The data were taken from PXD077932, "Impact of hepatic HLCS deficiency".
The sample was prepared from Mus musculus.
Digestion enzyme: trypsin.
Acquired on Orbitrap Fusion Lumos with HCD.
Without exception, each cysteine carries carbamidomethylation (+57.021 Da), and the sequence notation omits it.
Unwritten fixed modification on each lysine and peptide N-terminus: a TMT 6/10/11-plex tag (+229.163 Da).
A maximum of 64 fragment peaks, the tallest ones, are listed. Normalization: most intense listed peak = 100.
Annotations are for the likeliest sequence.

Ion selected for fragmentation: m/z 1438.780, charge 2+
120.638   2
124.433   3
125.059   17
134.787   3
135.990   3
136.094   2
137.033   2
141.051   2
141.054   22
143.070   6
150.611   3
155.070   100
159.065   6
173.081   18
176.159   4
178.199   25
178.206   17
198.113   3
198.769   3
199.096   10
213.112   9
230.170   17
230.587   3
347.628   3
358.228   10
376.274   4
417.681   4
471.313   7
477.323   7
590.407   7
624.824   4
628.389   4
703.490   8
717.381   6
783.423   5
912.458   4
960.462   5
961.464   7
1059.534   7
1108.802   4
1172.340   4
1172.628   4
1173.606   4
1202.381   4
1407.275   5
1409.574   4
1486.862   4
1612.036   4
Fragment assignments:
y1 376.274
y2 477.323
y3 590.407
y4 703.490
y11 1486.862
b1 358.228
b2 471.313
b4 717.381
b6 960.462
b7 1059.534
b8 1172.628
intact tag 230.170
Call: QLMDNEVLM(ox)AFTSYATIILTK
Estimated confidence: secure, 99%
Modifications: oxidation on M9
Chemical formula: C124[13C]8H216N26[15N]2O38S2
Monoisotopic mass: 2875.5481 Da
Cleavages seen: 11 of 20
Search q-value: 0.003
Taxon: Mus musculus
Precursor neutral mass: 2875.545 Da